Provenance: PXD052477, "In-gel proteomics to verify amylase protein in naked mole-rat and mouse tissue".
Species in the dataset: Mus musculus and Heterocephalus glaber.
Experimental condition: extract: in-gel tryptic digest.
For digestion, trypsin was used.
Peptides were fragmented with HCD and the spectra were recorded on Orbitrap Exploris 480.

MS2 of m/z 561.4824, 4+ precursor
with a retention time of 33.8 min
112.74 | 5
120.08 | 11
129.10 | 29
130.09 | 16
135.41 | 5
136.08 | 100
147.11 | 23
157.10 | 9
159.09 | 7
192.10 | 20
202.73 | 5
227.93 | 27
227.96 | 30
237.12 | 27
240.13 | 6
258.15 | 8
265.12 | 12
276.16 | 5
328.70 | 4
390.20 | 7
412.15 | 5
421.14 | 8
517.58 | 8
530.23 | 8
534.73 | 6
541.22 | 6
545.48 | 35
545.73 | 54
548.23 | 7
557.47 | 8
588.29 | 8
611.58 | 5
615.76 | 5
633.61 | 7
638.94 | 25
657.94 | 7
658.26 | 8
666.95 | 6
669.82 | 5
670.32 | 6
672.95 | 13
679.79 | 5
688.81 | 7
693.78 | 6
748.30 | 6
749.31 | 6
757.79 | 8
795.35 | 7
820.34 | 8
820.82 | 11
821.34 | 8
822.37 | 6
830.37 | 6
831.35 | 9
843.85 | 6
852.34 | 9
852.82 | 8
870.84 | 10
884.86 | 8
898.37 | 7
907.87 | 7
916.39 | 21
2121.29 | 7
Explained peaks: 147.11 [y1+], 276.16 [y2+], 390.20 [y3+], 588.29 [y9++], 669.82 [y10++], 530.23 [y12+++], 830.37 [y13++], 916.39 [y15++], 265.12 [b2+], 412.15 [b3+], 129.10 [y1-H2O+], 130.09 [y1-NH3+], 258.15 [y2-H2O+], 821.34 [y13-H2O++], 907.87 [y15-NH3++], 237.12 [a2+], 545.48 [p-CH4SO++++], 421.14 [TM[Oxidation]GD internal], 136.08 [Y immonium], 159.09 [W immonium], 545.73 [p-CH4SO++++ M+1], 670.32 [y10++ M+1]
Proposed peptide: YTM[Oxidation]GDAPDYDRSQWLNEK + a calcium ion in place of two protons (+37.947 Da) (site open)
Match probability: 90%
Also possible: none close
Observed mass: 2241.900 Da